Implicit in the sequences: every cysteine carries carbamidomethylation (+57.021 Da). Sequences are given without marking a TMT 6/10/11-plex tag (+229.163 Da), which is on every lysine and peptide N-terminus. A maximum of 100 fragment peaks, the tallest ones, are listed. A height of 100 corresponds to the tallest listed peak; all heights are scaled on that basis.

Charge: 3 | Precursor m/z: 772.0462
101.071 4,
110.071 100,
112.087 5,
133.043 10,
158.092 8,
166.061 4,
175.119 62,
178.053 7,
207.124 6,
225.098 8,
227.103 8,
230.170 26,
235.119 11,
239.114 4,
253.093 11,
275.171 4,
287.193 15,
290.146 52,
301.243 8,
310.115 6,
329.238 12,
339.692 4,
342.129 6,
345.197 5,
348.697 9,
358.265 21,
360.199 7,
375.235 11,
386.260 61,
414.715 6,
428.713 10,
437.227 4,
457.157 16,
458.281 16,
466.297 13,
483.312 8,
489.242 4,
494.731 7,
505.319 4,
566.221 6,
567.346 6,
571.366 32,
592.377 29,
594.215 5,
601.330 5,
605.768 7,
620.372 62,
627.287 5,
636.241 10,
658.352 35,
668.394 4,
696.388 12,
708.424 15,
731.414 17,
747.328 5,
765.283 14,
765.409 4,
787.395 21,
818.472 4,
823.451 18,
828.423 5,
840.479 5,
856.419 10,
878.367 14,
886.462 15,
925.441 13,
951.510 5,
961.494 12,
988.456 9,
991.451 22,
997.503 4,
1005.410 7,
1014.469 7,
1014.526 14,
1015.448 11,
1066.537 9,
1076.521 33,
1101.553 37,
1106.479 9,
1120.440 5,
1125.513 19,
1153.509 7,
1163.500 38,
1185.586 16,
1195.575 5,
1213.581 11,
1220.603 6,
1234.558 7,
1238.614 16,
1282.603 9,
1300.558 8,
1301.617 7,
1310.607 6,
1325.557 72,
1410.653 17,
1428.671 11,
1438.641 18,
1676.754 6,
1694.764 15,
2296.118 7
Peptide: GVPHPEDDHSQVEGPESLR (99%)
Chemical formula: C95[13C]4H153N28[15N]O35
Monoisotopic mass: 2313.1188 Da
Error: -0.9 ppm
Matched intensity: 54%
Backbone bonds with an ion: 14 of 18
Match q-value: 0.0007
Protein's organism: Homo sapiens
Measured neutral mass: 2313.117 Da
Fragment annotation:
101.071,Imm-Q
110.071,Imm-H
112.087,Imm-R-NH3
158.092,y1-NH3
175.119,y1
207.124,internal PH-CO
225.098,internal HS
227.103,internal PE
230.170,whole tag
235.119,internal PH
253.093,internal DH
287.193,b1
342.129,internal PED
358.265,a2
375.235,y3
386.260,b2
457.157,internal PEDD
483.312,b3
592.377,a4
594.215,internal PEDDH
601.330,y5
620.372,b4
658.352,y6
787.395,y7
886.462,y8
961.494,b7
997.503,y9-NH3
1014.469,y18^2+
1014.526,y9
1076.521,b8
1101.553,y10
1185.586,a9
1195.575,b9-H2O
1213.581,b9
1220.603,y11-H2O
1238.614,y11
1282.603,b10-H2O
1410.653,b11-H2O
1428.671,b11
1676.754,y15-H2O
1694.764,y15

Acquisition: Sample organism: Homo sapiens. Sample details: material: esophageal biopsy; multiplexed: Barrett's esophagus, paired adjacent normal and non-Barrett's control biopsies. Digestion: trypsin. What were the spectra measured on? Q Exactive HF-X. Where isotope peaks gave a fragment's charge, it was converted to its singly charged m/z.